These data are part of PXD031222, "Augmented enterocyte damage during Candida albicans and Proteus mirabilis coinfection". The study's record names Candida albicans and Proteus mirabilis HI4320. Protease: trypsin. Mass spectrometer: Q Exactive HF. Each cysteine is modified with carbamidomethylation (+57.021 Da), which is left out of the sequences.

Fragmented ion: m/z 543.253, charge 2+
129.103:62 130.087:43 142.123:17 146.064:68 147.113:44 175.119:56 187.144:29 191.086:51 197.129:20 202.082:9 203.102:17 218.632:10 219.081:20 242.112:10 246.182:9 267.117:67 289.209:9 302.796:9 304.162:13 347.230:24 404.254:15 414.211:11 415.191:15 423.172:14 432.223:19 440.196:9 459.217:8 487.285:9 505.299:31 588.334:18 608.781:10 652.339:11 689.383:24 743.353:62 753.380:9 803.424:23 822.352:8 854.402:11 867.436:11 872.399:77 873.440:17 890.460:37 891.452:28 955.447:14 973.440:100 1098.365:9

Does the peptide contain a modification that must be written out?
Yes, the peptide carries oxidation on M5.

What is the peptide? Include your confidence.
MSNTM[Oxidation]TGTVK [near certain]

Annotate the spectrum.
y1-H2O = 129.103, y1-NH3 = 130.087, y1 = 147.113, a2 = 191.086, b2 = 219.081, y2 = 246.182, y3 = 347.230, y4 = 404.254, y5-H2O = 487.285, y5 = 505.299, y6-CH4SO = 588.334, y6 = 652.339, y7-CH4SO = 689.383, y7 = 753.380, y8-CH4SO = 803.424, y8 = 867.436, y9-CH4SO = 890.460

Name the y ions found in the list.
y1, y2, y3, y4, y5, y6, y7 and y8.

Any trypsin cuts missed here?
No.

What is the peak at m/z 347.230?
The ion at m/z 347.230 is y3, corresponding to the last 3 residues (TVK), charge 1+.

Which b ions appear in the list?
b2.